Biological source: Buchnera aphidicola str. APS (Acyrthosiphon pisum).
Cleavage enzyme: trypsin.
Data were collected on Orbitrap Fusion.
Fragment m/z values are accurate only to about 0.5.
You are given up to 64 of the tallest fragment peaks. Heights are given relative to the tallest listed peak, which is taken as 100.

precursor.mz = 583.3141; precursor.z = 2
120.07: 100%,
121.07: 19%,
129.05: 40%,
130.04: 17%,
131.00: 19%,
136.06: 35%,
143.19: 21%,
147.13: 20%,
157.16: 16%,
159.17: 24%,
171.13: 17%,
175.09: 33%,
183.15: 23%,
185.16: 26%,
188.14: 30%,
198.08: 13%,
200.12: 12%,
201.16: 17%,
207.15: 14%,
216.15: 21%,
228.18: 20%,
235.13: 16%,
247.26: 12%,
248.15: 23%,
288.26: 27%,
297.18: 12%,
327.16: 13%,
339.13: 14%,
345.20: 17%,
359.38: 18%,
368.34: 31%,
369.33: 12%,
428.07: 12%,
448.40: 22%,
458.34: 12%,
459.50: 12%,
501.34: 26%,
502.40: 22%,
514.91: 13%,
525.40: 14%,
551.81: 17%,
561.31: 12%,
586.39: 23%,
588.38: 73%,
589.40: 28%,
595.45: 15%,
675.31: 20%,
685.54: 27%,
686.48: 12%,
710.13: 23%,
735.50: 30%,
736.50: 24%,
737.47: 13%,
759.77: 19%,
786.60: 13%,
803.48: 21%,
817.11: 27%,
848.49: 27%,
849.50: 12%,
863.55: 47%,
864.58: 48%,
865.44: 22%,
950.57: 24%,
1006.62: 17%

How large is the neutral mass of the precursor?
The expression (m/z − 1.00728) × 2 evaluates to 1164.614 Da.

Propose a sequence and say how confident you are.
  NTFQNISITK	99%

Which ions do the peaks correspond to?
120.07 [F immonium], 129.05 [y1-H2O+], 147.13 [y1+], 188.14 [a2+], 198.08 [b2-H2O+], 216.15 [b2+], 248.15 [y2+], 345.20 [b3-H2O+], 448.40 [y4+], 561.31 [y5+], 675.31 [y6+], 803.48 [y7+], 950.57 [y8+]

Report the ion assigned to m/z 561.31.
What appears at m/z 561.31 is y5+, namely the last 5 residues (ISITK), charge 1+.

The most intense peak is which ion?
Ion F immonium is the peak at m/z 120.07: the immonium ion of phenylalanine.